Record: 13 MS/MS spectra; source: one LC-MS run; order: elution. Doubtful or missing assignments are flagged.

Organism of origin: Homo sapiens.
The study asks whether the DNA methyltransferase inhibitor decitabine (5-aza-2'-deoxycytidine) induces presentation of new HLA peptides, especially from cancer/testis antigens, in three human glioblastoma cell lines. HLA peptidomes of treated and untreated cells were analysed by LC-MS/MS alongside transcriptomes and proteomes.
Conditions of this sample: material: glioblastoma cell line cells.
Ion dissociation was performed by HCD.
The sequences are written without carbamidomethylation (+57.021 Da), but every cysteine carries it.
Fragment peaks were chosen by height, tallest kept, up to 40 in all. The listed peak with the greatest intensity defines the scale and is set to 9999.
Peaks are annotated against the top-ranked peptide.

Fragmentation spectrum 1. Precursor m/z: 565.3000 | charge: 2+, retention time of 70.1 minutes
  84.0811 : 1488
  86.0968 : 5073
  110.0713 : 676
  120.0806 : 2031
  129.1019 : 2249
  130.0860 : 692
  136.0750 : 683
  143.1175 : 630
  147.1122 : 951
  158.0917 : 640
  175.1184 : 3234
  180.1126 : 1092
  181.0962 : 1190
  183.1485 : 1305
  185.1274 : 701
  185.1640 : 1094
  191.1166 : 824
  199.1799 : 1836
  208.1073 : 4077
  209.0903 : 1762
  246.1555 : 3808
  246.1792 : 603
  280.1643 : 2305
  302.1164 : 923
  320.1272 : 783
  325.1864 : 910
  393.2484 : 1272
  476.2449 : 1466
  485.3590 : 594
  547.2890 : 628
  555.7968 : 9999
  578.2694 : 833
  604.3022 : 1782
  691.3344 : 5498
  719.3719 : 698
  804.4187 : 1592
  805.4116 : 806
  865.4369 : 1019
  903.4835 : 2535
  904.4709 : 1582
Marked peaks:
- immonium L/I, 86.0968
- y1-NH3, 158.0917
- y1, 175.1184
- b2-H2O, 208.1073
- b2-NH3, 209.0903
- y2, 246.1555
- b3, 325.1864
- y4, 476.2449
- prec-H2O^2+, 555.7968
- y5, 604.3022
- y6, 691.3344
- y7, 804.4187
- b8-H2O, 865.4369
- y8, 903.4835
Suggested sequence: QPVLSQTEAR at M+1
Match probability: 90%
Lower-ranked matches: none found
Share of listed intensity explained: 60%
Bonds covered: 7 of 9
Order taken from the database: Q1-P2, T7-E8

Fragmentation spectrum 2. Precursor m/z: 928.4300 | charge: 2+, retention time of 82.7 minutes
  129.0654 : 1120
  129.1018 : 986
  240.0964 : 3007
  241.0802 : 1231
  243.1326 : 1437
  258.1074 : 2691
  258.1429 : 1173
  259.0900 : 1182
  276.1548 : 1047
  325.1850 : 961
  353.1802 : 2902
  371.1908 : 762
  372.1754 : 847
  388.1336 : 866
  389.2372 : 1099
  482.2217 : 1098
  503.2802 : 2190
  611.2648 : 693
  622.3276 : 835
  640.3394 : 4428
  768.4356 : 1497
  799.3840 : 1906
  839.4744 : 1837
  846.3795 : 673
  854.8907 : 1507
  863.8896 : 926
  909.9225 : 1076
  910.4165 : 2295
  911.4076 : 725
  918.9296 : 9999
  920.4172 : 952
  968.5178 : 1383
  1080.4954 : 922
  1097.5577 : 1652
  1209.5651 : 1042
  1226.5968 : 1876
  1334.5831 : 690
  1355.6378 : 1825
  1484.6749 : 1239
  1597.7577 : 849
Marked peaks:
- y1-H2O, 129.1018
- b2-H2O, 240.0964
- b2-NH3, 241.0802
- int. LE, 243.1326
- b2, 258.1074
- y2-H2O, 258.1429
- int. EE, 259.0900
- y2, 276.1548
- b3-H2O, 353.1802
- b3, 371.1908
- int. LEE, 372.1754
- int. EEE, 388.1336
- y3, 389.2372
- b4-H2O, 482.2217
- y4, 503.2802
- b5-H2O, 611.2648
- y5-H2O, 622.3276
- y5, 640.3394
- y6, 768.4356
- y13^2+, 799.3840
- y7, 839.4744
- b14-NH3^2+, 846.3795
- b14^2+, 854.8907
- prec-H2O^2+, 918.9296
- y8, 968.5178
- y9, 1097.5577
- y10-NH3, 1209.5651
- y10, 1226.5968
- b11-H2O, 1334.5831
- y11, 1355.6378
- y12, 1484.6749
- y13, 1597.7577
Suggested sequence: EQLEEEEEAKHNLEK at M+1
Match probability: 90%
Lower-ranked matches: none found
Share of listed intensity explained: 86%
Bonds covered: 13 of 14
Order taken from the database: E1-Q2

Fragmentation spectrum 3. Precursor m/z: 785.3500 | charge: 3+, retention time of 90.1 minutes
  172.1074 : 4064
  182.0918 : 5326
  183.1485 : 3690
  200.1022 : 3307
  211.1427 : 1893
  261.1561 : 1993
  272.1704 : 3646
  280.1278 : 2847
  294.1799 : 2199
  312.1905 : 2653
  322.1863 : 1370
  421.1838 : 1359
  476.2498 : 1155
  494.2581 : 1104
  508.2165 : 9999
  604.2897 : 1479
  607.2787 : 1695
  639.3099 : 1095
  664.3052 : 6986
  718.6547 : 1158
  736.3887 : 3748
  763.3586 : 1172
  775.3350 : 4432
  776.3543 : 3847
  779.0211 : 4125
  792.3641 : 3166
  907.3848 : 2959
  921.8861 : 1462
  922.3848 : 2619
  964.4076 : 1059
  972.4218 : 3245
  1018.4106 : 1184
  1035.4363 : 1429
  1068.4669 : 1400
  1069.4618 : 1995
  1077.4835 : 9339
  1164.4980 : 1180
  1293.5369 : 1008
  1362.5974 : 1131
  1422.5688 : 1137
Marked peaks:
- a2, 172.1074
- b2-H2O, 182.0918
- int. PL-CO, 183.1485
- b2, 200.1022
- int. PL, 211.1427
- y2, 261.1561
- b3-NH3, 280.1278
- int. PLT-H2O, 294.1799
- int. PLT, 312.1905
- y3, 421.1838
- b5-NH3, 494.2581
- y4, 508.2165
- y5, 607.2787
- y6, 664.3052
- y18^3+, 718.6547
- y7-NH3, 775.3350
- prec-H2O^3+, 779.0211
- y7, 792.3641
- y8, 907.3848
- y15^2+, 921.8861
- y15^2+ M+1, 922.3848
- y16^2+, 972.4218
- y9-NH3, 1018.4106
- y9, 1035.4363
- y18-H2O^2+, 1068.4669
- y18^2+, 1077.4835
- y10, 1164.4980
- y11, 1293.5369
- y12, 1422.5688
Suggested sequence: QAPLTYEKEEEQDQGVSCNK at M+1
Match probability: 50%
Lower-ranked matches: Q[Deamidated]APLTYEKEEEQDQGVSCNK (confidence 40%)
Deamidation and a 13C precursor both add about 1 Da.

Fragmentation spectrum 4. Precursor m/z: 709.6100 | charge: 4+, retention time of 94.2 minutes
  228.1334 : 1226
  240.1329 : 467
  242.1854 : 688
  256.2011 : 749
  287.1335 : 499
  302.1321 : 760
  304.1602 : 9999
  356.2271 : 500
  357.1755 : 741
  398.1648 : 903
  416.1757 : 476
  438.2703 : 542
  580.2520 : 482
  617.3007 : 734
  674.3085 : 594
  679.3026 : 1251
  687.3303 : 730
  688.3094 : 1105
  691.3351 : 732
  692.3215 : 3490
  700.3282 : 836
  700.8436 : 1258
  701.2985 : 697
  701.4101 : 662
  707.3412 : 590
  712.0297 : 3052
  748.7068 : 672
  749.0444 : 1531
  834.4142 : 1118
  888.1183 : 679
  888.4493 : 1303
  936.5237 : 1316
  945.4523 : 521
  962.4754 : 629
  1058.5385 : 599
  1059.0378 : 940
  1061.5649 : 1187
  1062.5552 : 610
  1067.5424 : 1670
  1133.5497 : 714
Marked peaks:
- y19^3+, 712.0297
- y14^2+, 834.4142
- y24^3+, 888.1183
- y24^3+ M+1, 888.4493
- y19-H2O^2+, 1058.5385
- y19-NH3^2+, 1059.0378
- y19^2+, 1067.5424
Suggested sequence: TASDVVQPAAVQAQGQVNDENRRPQR at M+1
Match probability: 60%
Lower-ranked matches: none of these (confidence 40%)

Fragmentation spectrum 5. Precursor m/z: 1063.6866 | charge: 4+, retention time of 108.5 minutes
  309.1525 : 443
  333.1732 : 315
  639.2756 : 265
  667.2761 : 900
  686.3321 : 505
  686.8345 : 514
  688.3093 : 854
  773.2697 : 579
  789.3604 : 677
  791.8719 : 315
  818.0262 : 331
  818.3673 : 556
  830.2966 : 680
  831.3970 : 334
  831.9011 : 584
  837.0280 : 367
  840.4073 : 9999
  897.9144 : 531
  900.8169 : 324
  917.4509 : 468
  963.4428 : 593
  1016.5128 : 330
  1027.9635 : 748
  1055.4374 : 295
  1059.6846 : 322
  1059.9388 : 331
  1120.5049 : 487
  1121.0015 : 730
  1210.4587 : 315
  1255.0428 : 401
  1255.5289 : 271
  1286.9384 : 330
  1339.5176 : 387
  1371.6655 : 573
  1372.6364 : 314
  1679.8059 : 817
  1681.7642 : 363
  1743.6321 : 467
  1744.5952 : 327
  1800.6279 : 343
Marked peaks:
- int. PPN, 309.1525
- y3, 333.1732
- a6, 639.2756
- b6, 667.2761
- y12^2+, 686.3321
- y12^2+ M+1, 686.8345
- y6, 688.3093
- y7, 789.3604
- y14^2+, 791.8719
- y22^3+, 818.0262
- y22^3+ M+1, 818.3673
- y15-H2O^2+, 831.3970
- y15-NH3^2+, 831.9011
- y23^3+, 837.0280
- y15^2+, 840.4073
- y16^2+, 897.9144
- b16^2+, 900.8169
- y8, 917.4509
- y17^2+, 963.4428
- y9, 1016.5128
- y18^2+, 1027.9635
- y20^2+, 1120.5049
- y20^2+ M+1, 1121.0015
- b11, 1210.4587
- y23^2+, 1255.0428
- b23^2+, 1286.9384
- b12, 1339.5176
- y12, 1371.6655
- y15, 1679.8059
- b15, 1743.6321
- b16, 1800.6279
Suggested sequence: SQEQGHPQTGCECEDGPDGQEMDPPNPEEVKTPEEGEK
Match probability: 90%
Lower-ranked matches: none found
Share of listed intensity explained: 88%
Bonds covered: 17 of 37
Order taken from the database: S1-H6, P7-C11, C13-D15, P17-D18, G19-Q20, P25-N26, P27-E29, P33-E35, G36-K38

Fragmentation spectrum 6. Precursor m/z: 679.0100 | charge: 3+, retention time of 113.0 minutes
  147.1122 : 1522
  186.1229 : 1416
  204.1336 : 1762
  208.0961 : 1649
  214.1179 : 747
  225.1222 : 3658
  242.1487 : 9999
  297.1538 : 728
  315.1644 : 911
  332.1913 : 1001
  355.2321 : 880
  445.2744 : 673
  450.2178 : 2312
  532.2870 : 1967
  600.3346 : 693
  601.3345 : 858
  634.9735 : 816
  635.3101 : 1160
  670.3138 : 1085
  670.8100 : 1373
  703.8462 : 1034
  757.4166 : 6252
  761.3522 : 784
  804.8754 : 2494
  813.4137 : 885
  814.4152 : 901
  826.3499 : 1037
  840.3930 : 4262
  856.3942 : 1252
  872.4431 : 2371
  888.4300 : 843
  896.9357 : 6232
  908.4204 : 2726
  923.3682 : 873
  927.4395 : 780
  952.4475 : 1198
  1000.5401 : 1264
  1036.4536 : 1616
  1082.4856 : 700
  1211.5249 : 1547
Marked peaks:
- y1, 147.1122
- y2-H2O, 186.1229
- y2, 204.1336
- b2-NH3, 225.1222
- b2, 242.1487
- y3-NH3, 315.1644
- y3, 332.1913
- b3, 355.2321
- y4, 445.2744
- y12^2+, 703.8462
- y7, 757.4166
- y13^2+, 761.3522
- y14^2+, 804.8754
- y15^2+, 840.3930
- y8, 872.4431
- y16-NH3^2+, 888.4300
- y16^2+, 896.9357
- y17-NH3^2+, 952.4475
- y9, 1000.5401
Suggested sequence: LQIASDENYKDPTNLQGK at M+1
Match probability: 90%
Lower-ranked matches: none found
Share of listed intensity explained: 65%
Bonds covered: 12 of 17
Order taken from the database: L1-Q2, E7-Y9, P12-N14

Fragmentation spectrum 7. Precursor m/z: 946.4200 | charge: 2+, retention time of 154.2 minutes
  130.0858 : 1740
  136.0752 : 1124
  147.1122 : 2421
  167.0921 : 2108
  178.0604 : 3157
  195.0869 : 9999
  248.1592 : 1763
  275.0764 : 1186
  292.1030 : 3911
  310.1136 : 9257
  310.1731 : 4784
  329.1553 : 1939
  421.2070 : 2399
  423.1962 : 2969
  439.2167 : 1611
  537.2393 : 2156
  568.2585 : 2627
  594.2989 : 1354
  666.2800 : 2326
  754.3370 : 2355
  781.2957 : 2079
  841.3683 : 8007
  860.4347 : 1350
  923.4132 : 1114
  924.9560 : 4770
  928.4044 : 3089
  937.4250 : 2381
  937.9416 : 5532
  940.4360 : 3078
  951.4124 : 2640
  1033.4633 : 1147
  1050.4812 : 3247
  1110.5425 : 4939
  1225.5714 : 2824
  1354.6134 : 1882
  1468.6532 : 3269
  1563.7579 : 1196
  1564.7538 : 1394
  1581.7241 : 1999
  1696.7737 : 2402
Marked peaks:
- y1-NH3, 130.0858
- immonium Y, 136.0752
- y1, 147.1122
- a2, 167.0921
- b2, 195.0869
- b3-H2O, 292.1030
- b3, 310.1136
- y2, 310.1731
- y3-H2O, 421.2070
- b4, 423.1962
- y3, 439.2167
- b5, 537.2393
- y4, 568.2585
- b6, 666.2800
- y5, 754.3370
- y6, 841.3683
- y7-NH3, 923.4132
- y7, 940.4360
- b9, 951.4124
- b10-NH3, 1033.4633
- b10, 1050.4812
- y9, 1110.5425
- y10, 1225.5714
- y11, 1354.6134
- y12, 1468.6532
- y13, 1581.7241
- y14, 1696.7737
Suggested sequence: GHDLNEDGLVSWEEYK at M+1
Match probability: 90%
Lower-ranked matches: none found
Share of listed intensity explained: 74%
Bonds covered: 13 of 15
Order taken from the database: G1-H2, G8-L9

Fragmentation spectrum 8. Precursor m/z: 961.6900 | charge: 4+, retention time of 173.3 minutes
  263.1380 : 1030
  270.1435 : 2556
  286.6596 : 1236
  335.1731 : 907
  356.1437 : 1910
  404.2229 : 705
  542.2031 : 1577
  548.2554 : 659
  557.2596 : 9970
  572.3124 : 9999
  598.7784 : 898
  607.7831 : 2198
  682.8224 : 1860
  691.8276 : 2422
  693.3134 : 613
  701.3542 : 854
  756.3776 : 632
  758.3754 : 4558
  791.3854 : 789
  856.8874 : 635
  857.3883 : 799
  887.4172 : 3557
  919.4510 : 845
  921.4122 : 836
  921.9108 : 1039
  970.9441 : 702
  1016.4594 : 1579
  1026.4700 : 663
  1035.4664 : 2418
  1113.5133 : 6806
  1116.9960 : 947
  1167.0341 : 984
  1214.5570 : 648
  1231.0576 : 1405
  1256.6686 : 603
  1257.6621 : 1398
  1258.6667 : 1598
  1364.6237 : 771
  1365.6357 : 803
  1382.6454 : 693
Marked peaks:
- b2, 263.1380
- int. PAT, 270.1435
- y5^2+, 286.6596
- int. PEE, 356.1437
- y3, 404.2229
- int. PEEGE, 542.2031
- y10-H2O^2+, 548.2554
- y10^2+, 557.2596
- y5, 572.3124
- y11-H2O^2+, 598.7784
- y11^2+, 607.7831
- y13-H2O^2+, 682.8224
- y13^2+, 691.8276
- y6, 701.3542
- y7, 758.3754
- y8, 887.4172
- b10, 1113.5133
- b19^2+, 1116.9960
- y11, 1214.5570
- b21^2+, 1231.0576
- y13, 1382.6454
Suggested sequence: YVEPPEMIGPMRPEQFSDEVEPATPEEGEPATQR at M+1
Match probability: 90%
Lower-ranked matches: none found
Share of listed intensity explained: 75%
Bonds covered: 11 of 33
Order taken from the database: Y1-V2, E3-P10, M11-E19, V20-E21, P22-A23, P25-E26, P30-A31, T32-R34

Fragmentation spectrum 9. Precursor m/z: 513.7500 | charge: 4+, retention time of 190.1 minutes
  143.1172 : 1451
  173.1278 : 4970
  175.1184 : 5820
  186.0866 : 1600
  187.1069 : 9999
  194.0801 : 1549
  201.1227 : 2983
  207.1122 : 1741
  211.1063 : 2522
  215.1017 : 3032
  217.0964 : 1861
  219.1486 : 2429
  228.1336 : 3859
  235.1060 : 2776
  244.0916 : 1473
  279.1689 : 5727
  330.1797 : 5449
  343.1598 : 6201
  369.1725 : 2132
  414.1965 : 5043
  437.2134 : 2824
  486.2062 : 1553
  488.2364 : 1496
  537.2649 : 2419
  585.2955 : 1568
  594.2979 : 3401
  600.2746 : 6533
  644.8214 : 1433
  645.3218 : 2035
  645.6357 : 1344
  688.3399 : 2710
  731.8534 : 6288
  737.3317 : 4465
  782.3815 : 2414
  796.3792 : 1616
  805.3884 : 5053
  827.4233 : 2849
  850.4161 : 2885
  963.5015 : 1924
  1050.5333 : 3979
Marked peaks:
- int. SL-CO, 173.1278
- y1, 175.1184
- int. DV-CO, 187.1069
- int. SL, 201.1227
- int. FS-CO, 207.1122
- b2-NH3, 211.1063
- int. DV, 215.1017
- int. FS-H2O, 217.0964
- b2, 228.1336
- int. FS, 235.1060
- int. QD, 244.0916
- b3, 343.1598
- y5^2+, 369.1725
- y3, 437.2134
- y12^3+, 488.2364
- y13^3+, 537.2649
- y9-H2O^2+, 585.2955
- y9^2+, 594.2979
- y4, 600.2746
- y10^2+, 644.8214
- y10^2+ M+1, 645.3218
- y11^2+, 688.3399
- y12^2+, 731.8534
- y5, 737.3317
- y13-H2O^2+, 796.3792
- y13^2+, 805.3884
- y6, 850.4161
- y7, 963.5015
- y8, 1050.5333
Suggested sequence: VQDVFSSTHSLLHYFDR at M+1
Match probability: 90%
Lower-ranked matches: none found
Share of listed intensity explained: 76%
Bonds covered: 14 of 16
Order taken from the database: V1-Q2, F15-D16

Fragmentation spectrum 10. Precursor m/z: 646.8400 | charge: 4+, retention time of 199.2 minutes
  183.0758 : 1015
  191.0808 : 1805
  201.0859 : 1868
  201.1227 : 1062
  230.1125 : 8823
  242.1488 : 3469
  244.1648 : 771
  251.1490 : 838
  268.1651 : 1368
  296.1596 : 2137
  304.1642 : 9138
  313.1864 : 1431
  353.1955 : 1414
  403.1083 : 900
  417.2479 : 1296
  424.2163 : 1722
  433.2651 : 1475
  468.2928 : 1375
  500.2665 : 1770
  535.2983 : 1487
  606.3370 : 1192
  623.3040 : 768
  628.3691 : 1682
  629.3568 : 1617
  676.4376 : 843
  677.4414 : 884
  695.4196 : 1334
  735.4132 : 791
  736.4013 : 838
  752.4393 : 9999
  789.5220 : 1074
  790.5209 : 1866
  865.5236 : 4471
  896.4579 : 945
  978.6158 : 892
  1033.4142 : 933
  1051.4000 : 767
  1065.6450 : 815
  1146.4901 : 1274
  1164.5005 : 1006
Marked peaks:
- b2-H2O, 183.0758
- b2, 201.0859
- y2-NH3, 201.1227
- b3-H2O, 296.1596
- int. ALQ, 313.1864
- b4-H2O, 424.2163
- y8^2+, 433.2651
- y4, 468.2928
- y6, 695.4196
- y7-NH3, 735.4132
- y7, 752.4393
- y8, 865.5236
- y9, 978.6158
- y10, 1065.6450
Suggested sequence: EALQINQDHPDAWSLIGNLHLAK at M+1
Match probability: 90%
Lower-ranked matches: none found
Share of listed intensity explained: 38%
Bonds covered: 7 of 22
Order taken from the database: E1-A2, L3-W13, N18-L19, H20-K23

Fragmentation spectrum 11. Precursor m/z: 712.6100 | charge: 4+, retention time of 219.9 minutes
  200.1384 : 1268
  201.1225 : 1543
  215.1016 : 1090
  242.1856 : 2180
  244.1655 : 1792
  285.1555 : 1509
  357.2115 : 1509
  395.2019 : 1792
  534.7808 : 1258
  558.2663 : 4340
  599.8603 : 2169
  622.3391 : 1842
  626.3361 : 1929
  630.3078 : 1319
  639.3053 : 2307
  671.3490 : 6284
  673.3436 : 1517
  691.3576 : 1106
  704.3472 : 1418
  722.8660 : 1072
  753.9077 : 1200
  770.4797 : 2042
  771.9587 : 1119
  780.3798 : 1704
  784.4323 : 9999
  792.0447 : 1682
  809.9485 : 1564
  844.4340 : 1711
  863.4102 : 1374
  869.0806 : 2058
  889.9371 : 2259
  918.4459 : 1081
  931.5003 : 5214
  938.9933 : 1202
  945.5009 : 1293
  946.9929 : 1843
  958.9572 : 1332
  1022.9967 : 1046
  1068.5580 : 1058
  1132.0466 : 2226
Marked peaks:
- int. DV, 215.1016
- b2, 242.1856
- b3, 357.2115
- y3, 395.2019
- y8^2+, 534.7808
- y4, 558.2663
- b16^3+, 639.3053
- y5, 671.3490
- y10^2+, 673.3436
- y11^2+, 722.8660
- y12^2+, 780.3798
- y6, 784.4323
- y13^2+, 844.4340
- y21^3+, 869.0806
- b15^2+, 889.9371
- y7, 931.5003
- y16^2+, 1022.9967
- y8, 1068.5580
- y18^2+, 1132.0466
Suggested sequence: LKDVQSMDELKDVYNHFLLYYGR at M+1
Match probability: 90%
Lower-ranked matches: none found
Share of listed intensity explained: 62%
Bonds covered: 14 of 22
Order taken from the database: L1-K2, V4-Q5, S6-M7, D8-L10, Y14-N15, Y21-R23

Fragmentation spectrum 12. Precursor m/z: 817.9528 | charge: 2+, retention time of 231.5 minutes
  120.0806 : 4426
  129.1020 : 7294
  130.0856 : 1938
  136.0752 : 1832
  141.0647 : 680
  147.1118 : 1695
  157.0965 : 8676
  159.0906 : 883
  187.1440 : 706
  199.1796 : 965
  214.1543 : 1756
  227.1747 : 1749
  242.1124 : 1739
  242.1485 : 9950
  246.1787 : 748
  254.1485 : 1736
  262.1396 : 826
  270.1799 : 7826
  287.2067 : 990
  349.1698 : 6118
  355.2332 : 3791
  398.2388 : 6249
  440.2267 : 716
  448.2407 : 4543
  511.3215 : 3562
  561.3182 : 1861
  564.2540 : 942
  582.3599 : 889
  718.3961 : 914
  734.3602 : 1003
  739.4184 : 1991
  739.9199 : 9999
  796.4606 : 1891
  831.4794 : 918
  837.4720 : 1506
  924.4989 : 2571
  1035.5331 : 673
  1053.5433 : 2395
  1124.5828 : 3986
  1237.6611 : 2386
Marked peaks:
- a1, 129.1020
- y1-NH3, 130.0856
- immonium Y, 136.0752
- y1, 147.1118
- b1, 157.0965
- int. LI-CO, 199.1796
- int. LQ-CO, 214.1543
- int. LI, 227.1747
- int. LQ, 242.1485
- y2, 262.1396
- b2, 270.1799
- y3, 349.1698
- int. LQI, 355.2332
- b3, 398.2388
- y4, 448.2407
- b4, 511.3215
- y5, 561.3182
- b5, 582.3599
- y7, 837.4720
- y8, 924.4989
- y9-H2O, 1035.5331
- y9, 1053.5433
- y10, 1124.5828
- y11, 1237.6611
Suggested sequence: [Carbamyl]-ILQIAESYLIVSDK
Match probability: 99%
Lower-ranked matches: none found
Share of listed intensity explained: 74%
Bonds covered: 12 of 13
Order taken from the database: Y8-L9

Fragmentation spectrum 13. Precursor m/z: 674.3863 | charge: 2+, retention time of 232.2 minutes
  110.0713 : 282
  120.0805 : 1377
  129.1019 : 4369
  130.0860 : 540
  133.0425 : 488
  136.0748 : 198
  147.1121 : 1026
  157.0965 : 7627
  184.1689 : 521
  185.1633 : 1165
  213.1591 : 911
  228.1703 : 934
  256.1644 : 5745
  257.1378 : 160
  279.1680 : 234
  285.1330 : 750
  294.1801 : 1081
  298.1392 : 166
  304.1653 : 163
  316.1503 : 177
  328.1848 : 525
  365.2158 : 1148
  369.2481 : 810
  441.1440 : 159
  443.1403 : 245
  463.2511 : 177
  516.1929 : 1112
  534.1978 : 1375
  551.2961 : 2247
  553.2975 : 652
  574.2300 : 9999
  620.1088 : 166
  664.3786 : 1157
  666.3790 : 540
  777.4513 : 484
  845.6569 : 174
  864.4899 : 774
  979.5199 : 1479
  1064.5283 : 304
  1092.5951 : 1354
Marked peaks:
- immonium F, 120.0805
- a1, 129.1019
- y1-NH3, 130.0860
- y1, 147.1121
- b1, 157.0965
- int. VL-CO, 185.1633
- int. VL, 213.1591
- a2, 228.1703
- b2, 256.1644
- y2, 294.1801
- int. LDS-H2O, 298.1392
- int. LDS, 316.1503
- int. VLD, 328.1848
- y3, 365.2158
- b3, 369.2481
- y4, 551.2961
- b5-H2O, 553.2975
- y5, 664.3786
- b6-H2O, 666.3790
- y7, 864.4899
- y8, 979.5199
- y9, 1092.5951
Suggested sequence: [Carbamyl]-LVLDSIIWAFK
Match probability: 99%
Lower-ranked matches: none found
Share of listed intensity explained: 68%
Bonds covered: 9 of 10
Order taken from the database: S5-I6